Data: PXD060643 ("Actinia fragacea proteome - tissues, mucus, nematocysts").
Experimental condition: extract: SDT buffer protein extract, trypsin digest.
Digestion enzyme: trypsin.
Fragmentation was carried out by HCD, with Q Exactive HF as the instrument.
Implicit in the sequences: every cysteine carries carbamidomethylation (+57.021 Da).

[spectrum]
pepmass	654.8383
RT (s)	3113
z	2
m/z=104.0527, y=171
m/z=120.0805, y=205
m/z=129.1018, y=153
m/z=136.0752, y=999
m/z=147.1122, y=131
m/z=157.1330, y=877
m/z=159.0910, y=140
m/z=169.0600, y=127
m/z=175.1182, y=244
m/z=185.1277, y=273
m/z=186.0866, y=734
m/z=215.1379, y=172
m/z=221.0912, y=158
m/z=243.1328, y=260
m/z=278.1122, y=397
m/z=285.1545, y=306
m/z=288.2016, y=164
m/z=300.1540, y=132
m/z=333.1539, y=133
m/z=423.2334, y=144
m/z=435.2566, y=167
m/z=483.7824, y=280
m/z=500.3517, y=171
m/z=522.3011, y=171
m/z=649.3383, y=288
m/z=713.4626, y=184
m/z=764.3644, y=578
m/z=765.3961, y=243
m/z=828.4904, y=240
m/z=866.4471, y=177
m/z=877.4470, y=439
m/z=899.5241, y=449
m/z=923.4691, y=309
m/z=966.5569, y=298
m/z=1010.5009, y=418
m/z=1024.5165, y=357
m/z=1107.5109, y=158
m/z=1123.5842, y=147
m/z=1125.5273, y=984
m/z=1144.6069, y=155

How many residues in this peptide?
Length: 12 residues.

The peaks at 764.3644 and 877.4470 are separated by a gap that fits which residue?
Between the peaks lies a gap of 113.0826, matching leucine or isoleucine (L/I), for which the residue mass is 113.0841.

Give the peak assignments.
120.0805 (Imm-F) | 169.0600 (b2-NH3) | 175.1182 (y1) | 186.0866 (b2) | 285.1545 (b3) | 649.3383 (y6) | 764.3644 (y7) | 877.4470 (y8) | 1024.5165 (y9) | 1123.5842 (y10)

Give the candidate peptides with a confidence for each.
GQVFIN(deam)GFNVGR [99%]

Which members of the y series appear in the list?
y1, y6, y7, y8, y9 and y10.

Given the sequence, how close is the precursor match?
From the calculated m/z, 654.8384, an error of -0.1 ppm follows.